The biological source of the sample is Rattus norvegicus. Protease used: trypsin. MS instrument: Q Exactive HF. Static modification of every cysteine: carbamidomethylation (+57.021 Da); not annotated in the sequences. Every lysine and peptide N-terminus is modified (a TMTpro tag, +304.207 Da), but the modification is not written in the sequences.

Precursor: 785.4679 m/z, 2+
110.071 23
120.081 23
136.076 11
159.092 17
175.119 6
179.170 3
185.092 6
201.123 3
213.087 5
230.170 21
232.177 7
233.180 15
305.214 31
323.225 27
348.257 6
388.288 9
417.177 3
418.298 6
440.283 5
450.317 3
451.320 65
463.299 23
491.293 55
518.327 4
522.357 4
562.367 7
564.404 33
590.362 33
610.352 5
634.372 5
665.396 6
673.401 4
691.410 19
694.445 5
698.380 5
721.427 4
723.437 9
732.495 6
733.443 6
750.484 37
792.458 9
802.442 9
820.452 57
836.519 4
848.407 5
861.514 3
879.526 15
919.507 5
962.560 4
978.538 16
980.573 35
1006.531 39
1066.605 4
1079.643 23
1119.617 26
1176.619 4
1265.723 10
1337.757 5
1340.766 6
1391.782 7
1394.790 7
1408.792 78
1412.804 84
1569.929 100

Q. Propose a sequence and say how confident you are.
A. WVTEWLK
Posterior probability: 99%

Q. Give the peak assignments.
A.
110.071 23 unknown
120.081 23 unknown
136.076 11 unknown
159.092 17 imm. W
175.119 6 unknown
179.170 3 unknown
185.092 6 unknown
201.123 3 int VT
213.087 5 unknown
230.170 21 unknown
232.177 7 unknown
233.180 15 unknown
305.214 31 intact tag
323.225 27 unknown
348.257 6 unknown
388.288 9 unknown
417.177 3 int TEW
418.298 6 unknown
440.283 5 unknown
450.317 3 unknown
451.320 65 y1
463.299 23 a1
491.293 55 b1
518.327 4 unknown
522.357 4 unknown
562.367 7 a2
564.404 33 y2
590.362 33 b2
610.352 5 unknown
634.372 5 unknown
665.396 6 unknown
673.401 4 b3-18
691.410 19 b3
694.445 5 unknown
698.380 5 unknown
721.427 4 unknown
723.437 9 unknown
732.495 6 unknown
733.443 6 unknown
750.484 37 y3
792.458 9 a4
802.442 9 b4-18
820.452 57 b4
836.519 4 unknown
848.407 5 unknown
861.514 3 y4-18
879.526 15 y4
919.507 5 unknown
962.560 4 y5-18
978.538 16 a5
980.573 35 y5
1006.531 39 b5
1066.605 4 unknown
1079.643 23 y6
1119.617 26 b6
1176.619 4 unknown
1265.723 10 unknown
1337.757 5 unknown
1340.766 6 unknown
1391.782 7 unknown
1394.790 7 unknown
1408.792 78 unknown
1412.804 84 unknown
1569.929 100 precursor